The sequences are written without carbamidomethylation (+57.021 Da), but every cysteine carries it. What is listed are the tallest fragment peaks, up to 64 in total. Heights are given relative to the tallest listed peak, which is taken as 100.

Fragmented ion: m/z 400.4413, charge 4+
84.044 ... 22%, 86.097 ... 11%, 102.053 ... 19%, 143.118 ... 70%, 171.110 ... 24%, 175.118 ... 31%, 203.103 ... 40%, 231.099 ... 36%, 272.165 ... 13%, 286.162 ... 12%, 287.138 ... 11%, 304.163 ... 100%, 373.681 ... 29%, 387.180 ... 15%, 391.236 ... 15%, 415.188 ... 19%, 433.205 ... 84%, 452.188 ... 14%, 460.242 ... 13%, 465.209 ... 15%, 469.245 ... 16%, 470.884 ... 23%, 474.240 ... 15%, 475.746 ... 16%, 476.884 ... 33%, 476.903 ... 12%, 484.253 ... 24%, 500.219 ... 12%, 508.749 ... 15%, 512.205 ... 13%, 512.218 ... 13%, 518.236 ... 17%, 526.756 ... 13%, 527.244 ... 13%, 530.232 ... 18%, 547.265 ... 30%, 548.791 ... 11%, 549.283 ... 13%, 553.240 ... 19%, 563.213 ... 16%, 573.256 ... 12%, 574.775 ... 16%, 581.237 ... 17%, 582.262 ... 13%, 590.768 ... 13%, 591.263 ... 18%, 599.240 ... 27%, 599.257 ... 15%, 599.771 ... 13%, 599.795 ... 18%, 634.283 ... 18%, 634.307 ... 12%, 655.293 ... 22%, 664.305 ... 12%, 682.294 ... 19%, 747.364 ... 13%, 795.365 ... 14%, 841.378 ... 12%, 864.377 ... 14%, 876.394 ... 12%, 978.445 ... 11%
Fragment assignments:
175.12,y1
304.16,y2
433.21,y3
634.28,y5
747.36,y6
876.39,y7
599.77,y10++
664.31,y11++
476.88,y12+++
171.11,b2
272.17,b3
526.76,b10++
287.14,y2-NH3
415.19,y3-H2O
590.77,y10-H2O++
591.26,y10-NH3++
655.29,y11-H2O++
474.24,b9-H2O++
518.24,b10-NH3++
574.78,b11-H2O++
143.12,a2
203.10,int(TE-CO)
231.10,int(TE)
452.19,int(EQGH)
84.04,imm. E-H2O
86.10,imm. L/I
Interpretation: AVTEQGHELSNEER 0.99
Modified residues: none
Formula: C64H103N21O27
Theoretical neutral mass: 1597.7332 Da
Mass error: +1.8 ppm
Cleavages seen: 10 of 13
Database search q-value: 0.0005
Precursor neutral mass: 1597.736 Da
Stretches of unproven order: A1-V2, Q5-H7

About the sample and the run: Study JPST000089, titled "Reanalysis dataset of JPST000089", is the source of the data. Source species: Homo sapiens. Sample conditions: strain: TIG-120; material: dermal fibroblast cells. The proteins were cleaved with trypsin. Instrument used: TripleTOF 5600.